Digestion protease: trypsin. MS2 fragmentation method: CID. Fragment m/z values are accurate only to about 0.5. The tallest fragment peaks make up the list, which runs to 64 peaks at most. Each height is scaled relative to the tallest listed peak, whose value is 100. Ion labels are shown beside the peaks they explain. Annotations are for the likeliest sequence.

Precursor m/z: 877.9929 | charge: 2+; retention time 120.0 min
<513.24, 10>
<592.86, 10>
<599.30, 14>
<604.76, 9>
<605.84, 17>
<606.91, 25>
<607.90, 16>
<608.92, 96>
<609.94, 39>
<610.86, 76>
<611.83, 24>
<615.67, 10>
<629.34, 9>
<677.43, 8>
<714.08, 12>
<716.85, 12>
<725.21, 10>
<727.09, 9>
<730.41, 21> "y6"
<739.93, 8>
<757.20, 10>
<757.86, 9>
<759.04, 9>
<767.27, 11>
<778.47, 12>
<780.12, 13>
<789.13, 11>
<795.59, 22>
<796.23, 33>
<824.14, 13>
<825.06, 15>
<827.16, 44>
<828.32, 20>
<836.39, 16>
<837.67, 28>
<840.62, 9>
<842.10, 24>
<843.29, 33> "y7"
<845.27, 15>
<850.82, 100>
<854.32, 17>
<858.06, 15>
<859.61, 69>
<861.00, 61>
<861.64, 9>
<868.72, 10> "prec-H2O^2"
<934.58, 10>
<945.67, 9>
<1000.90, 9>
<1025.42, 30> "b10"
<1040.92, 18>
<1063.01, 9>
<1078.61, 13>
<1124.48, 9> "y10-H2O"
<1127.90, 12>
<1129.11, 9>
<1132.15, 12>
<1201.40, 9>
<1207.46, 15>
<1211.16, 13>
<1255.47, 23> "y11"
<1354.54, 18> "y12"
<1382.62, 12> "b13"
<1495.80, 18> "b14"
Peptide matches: {"DADVVIEAVIEDLLLK": "90%"}
Molecular formula: C79H135N17O27; Theoretical neutral mass: 1753.9713 Da; Precursor mass error: -0.0 ppm; Bonds covered: 6 of 15; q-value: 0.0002; Measured neutral mass: 1753.971 Da; Order taken from the database: D1-V4, I6-V9, E11-L13, L15-K16